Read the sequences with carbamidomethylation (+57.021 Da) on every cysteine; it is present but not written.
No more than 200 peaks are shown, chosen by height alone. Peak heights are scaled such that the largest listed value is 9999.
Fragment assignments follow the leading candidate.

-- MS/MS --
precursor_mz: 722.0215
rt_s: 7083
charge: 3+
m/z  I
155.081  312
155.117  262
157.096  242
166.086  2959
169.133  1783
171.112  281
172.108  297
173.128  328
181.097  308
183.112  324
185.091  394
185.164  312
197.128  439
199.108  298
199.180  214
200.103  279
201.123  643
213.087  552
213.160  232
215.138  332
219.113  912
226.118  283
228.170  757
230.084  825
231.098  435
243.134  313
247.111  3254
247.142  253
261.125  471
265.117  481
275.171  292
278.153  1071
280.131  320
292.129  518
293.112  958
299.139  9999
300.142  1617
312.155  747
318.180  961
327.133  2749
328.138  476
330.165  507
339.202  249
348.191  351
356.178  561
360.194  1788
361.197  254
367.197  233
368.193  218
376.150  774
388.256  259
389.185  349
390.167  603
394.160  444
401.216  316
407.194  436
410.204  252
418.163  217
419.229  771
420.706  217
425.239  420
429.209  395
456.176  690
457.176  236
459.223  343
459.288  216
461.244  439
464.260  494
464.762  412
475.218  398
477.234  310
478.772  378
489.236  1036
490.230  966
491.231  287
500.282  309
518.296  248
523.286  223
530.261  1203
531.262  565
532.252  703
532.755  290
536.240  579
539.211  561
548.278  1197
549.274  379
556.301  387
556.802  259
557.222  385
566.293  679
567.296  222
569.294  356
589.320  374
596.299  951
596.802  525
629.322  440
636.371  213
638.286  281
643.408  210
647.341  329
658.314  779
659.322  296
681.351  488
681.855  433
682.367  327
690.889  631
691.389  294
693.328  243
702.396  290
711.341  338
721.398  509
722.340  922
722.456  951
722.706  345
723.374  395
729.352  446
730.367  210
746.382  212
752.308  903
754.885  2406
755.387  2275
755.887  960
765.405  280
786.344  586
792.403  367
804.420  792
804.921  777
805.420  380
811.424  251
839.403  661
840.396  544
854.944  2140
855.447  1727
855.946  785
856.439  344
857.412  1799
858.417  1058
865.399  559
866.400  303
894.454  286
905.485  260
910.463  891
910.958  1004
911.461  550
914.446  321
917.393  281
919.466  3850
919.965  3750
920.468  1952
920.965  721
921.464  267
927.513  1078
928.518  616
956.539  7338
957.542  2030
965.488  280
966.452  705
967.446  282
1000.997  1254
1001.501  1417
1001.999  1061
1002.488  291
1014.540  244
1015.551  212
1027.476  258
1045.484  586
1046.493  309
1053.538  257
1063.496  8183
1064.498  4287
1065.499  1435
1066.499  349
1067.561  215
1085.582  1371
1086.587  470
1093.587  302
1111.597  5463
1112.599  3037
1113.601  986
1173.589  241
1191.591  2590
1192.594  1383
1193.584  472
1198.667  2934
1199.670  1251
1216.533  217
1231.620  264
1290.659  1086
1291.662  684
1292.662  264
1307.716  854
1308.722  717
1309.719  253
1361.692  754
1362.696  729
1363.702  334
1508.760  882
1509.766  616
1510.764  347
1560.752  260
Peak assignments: 278.153 (y2), 407.194 (y3), 536.240 (y4), 752.308 (y6), 865.399 (y7), 966.452 (y8), 1063.496 (y9), 532.252 (y9 2+), 1191.591 (y10), 596.299 (y10 2+), 1290.659 (y11), 1361.692 (y12), 681.351 (y12 2+), 1508.760 (y13), 754.885 (y13 2+), 804.420 (y14 2+), 854.944 (y15 2+), 919.466 (y16 2+), 1000.997 (y17 2+), 327.133 (b2), 456.176 (b3), 557.222 (b4), 261.125 (y2-NH3), 389.185 (y3-H2O), 390.167 (y3-NH3), 1045.484 (y9-H2O), 1173.589 (y10-H2O), 910.463 (y16-H2O 2+), 539.211 (b4-H2O), 638.286 (b5-H2O), 299.139 (a2), 171.112 (int(AV)), 173.128 (int(TV-CO)), 181.097 (int(PT-H2O)), 183.112 (int(TV-H2O)), 197.128 (int(TL-H2O)), 199.108 (int(PT)), 201.123 (int(TV)), 213.087 (int(ET-H2O)), 215.138 (int(TL)), 219.113 (int(FA)), 228.170 (int(VK)), 231.098 (int(ET)), 247.142 (int(VF)), 265.117 (int(YE-CO)), 293.112 (int(YE)), 312.155 (int(ETV-H2O)), 318.180 (int(VFA)), 330.165 (int(ETV)), 348.191 (int(TVF)), 376.150 (int(YET-H2O)), 394.160 (int(YET)), 419.229 (int(TVFA)), 477.234 (int(ETVF)), 300.142 (a2 isotope), 328.138 (b2 isotope), 457.176 (b3 isotope), 532.755 (y9 2+ isotope), 596.802 (y10 2+ isotope), 681.855 (y12 2+ isotope), 755.387 (y13 2+ isotope), 755.887 (y13 2+ 2nd isotope), 804.921 (y14 2+ isotope), 805.420 (y14 2+ 2nd isotope), 855.447 (y15 2+ isotope), 855.946 (y15 2+ 2nd isotope), 866.400 (y7 isotope), 910.958 (y16-H2O 2+ isotope), 911.461 (y16-H2O 2+ 2nd isotope), 919.965 (y16 2+ isotope), 920.468 (y16 2+ 2nd isotope), 920.965 (y16 2+ 3rd isotope), 1001.501 (y17 2+ isotope), 1001.999 (y17 2+ 2nd isotope), 1046.493 (y9-H2O isotope), 1064.498 (y9 isotope), 1065.499 (y9 2nd isotope), 1066.499 (y9 3rd isotope), 1192.594 (y10 isotope), 1291.662 (y11 isotope), 1292.662 (y11 2nd isotope), 1362.696 (y12 isotope), 1363.702 (y12 2nd isotope), 1509.766 (y13 isotope), 1510.764 (y13 2nd isotope)
Call: YYETVFAVKPTLSEEEMK, high, 99%
Modified residues: none; Chemical formula: C99H150N20O32S; Calculated monoisotopic mass: 2163.0446 Da; Intensity explained: 54%; Bonds covered: 15 of 17; From protein: Small ribosomal subunit protein bS6 (rpsF, O66474); Residues: 9-26; Taxon: Aquifex aeolicus; Neutral mass: 2163.043 Da

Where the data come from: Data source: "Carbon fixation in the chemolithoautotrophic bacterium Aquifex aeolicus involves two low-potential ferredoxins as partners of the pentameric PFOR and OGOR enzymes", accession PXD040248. The sample material stems from Aquifex aeolicus. Experimental condition: strain: VF5; material: cells; medium: SME mineral medium with thiosulfate under H2/CO2; time: late exponential phase; extract: total protein extract (5% SDS), S-Trap digestion. For digestion, trypsin was used. Fragmentation by HCD; spectra measured on Q Exactive.